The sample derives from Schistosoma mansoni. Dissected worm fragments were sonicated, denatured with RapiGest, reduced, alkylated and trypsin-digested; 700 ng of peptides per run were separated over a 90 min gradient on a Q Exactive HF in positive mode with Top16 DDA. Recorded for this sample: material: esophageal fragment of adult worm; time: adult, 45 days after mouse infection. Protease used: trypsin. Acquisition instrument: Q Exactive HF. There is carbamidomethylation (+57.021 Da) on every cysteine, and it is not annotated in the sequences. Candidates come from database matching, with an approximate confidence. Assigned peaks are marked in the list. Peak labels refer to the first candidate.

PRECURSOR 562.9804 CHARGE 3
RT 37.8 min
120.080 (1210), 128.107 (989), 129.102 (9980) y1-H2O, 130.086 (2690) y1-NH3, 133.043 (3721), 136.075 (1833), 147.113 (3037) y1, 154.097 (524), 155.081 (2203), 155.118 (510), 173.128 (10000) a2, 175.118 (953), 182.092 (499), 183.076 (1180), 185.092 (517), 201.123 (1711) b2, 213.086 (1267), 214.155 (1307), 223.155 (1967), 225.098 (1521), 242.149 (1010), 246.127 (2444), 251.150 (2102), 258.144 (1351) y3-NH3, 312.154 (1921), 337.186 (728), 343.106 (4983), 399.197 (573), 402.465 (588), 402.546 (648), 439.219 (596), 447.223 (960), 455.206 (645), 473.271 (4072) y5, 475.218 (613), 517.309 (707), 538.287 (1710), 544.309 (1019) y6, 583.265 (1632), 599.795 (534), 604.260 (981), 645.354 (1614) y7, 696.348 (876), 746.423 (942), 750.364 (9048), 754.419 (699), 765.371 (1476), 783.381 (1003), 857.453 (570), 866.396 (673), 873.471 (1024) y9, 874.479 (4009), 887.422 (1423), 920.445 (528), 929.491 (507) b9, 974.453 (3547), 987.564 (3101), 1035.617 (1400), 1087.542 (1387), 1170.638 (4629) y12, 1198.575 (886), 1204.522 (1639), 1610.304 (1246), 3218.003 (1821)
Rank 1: TVSTKPSIDITAPTGAK (confidence 99%)
Elemental formula: C73H127N19O26; Theoretical neutral mass: 1685.9200 Da; Precursor mass error: -0.4 ppm; Share of listed intensity explained: 34%; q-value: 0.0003; Precursor neutral mass: 1685.919 Da; Order taken from the database: T1-V2, S3-K5, P6-I8, P13-A16
Likely also present: QACIQISHPDVYEK, charge 3, m/z 563.27; its peaks: y3 (439.22) | y4 (538.29) | y6 (750.36) | y7 (887.42) | y8 (974.45) | y9 (1087.54)